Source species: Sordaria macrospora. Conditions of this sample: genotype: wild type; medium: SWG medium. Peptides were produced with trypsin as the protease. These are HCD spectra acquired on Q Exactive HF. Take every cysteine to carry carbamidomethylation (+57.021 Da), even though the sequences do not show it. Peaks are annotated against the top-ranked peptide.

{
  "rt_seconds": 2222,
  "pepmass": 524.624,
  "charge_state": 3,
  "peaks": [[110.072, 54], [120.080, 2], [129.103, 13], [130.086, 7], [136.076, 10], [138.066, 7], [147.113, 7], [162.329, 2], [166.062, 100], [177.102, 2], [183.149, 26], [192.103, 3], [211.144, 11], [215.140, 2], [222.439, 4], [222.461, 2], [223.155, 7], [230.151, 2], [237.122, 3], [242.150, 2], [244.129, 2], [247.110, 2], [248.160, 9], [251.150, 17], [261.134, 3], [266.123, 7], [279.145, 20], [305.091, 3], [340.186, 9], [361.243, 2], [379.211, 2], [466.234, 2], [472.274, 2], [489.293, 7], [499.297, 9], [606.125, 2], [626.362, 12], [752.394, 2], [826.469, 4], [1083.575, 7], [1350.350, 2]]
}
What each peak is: 147.113 (y1 +K) | 248.160 (y2 +T) | 361.243 (y3 +I) | 626.362 (y5 +HQ) | 826.469 (y7 +SI) | 166.062 (b1 +[Formyl]-H) | 279.145 (b2 +L) | 129.103 (y1-H2O) | 130.086 (y1-NH3) | 230.151 (y2-H2O) | 472.274 (y4-NH3) | 261.134 (b2-H2O) | 138.066 (a1) | 251.150 (a2) | 183.149 (internal LP-CO) | 211.144 (internal LP) | 215.140 (internal IT) | 242.150 (internal QI) | 266.123 (internal HQ) | 340.186 (internal PLE) | 379.211 (internal IHQ) | 110.072 (immonium H)
Candidate sequences:
#1 [Formyl]-HLPLEQSIHQITK (high, 90%)
Modifications: formylation on the N-terminus; Formula: C70H114N20O21; Cleavages seen: 7 of 12; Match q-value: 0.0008; Measured neutral mass: 1570.850 Da; Residues whose order the peaks leave open: P3-Q6, S7-I8, H9-Q10